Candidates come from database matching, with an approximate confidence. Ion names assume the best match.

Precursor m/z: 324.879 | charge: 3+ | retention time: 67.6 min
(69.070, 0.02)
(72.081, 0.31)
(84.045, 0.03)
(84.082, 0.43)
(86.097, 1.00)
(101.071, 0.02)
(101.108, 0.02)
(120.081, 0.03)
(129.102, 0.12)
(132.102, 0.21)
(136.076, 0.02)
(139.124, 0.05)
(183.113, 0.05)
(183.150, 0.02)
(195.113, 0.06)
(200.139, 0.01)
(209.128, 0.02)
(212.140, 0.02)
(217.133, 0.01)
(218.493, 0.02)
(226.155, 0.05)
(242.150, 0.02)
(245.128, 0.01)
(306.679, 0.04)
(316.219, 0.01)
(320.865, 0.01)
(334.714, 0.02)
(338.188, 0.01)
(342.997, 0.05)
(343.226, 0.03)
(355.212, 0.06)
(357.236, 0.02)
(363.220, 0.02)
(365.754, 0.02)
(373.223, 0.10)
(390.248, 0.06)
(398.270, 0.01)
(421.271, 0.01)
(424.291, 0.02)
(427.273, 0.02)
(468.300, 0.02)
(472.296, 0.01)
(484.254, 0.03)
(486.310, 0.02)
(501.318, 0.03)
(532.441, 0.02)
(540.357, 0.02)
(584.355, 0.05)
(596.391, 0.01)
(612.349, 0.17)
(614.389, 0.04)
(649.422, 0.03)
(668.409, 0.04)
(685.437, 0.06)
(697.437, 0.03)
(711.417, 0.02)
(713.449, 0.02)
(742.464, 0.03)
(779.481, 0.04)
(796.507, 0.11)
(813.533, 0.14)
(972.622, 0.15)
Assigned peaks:
132.102: y1
226.155: b2
373.223: b3
501.318: b4
742.464: b6
421.271: b7(2+)
209.128: b2-NH3
355.212: b3-H2O
596.391: b5-H2O
363.220: b6-NH3(2+)
101.108: a1
972.622: precursor
217.133: PF-CO internal
242.150: IQ internal
245.128: PF internal
486.310: PFKI internal
72.081: V immonium
84.045: Q-NH3 immonium
84.082: K-NH3 immonium
86.097: L/I immonium
101.071: Q immonium
120.081: F immonium
Putative IDs:
1. KPFKIQVL [95%]
Chemical formula: C48H81N11O10; Calculated mass: 971.6168 Da; Matched intensity: 62%; From protein: Galectin-3 (LGALS3, P17931); Observed mass: 971.615 Da

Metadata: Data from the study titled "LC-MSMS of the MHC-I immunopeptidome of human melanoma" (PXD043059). This one is from Homo sapiens. Experimental condition: extract: MHC class I immunoprecipitated peptides. No protease was added before measurement. Instrument used: orbitrap.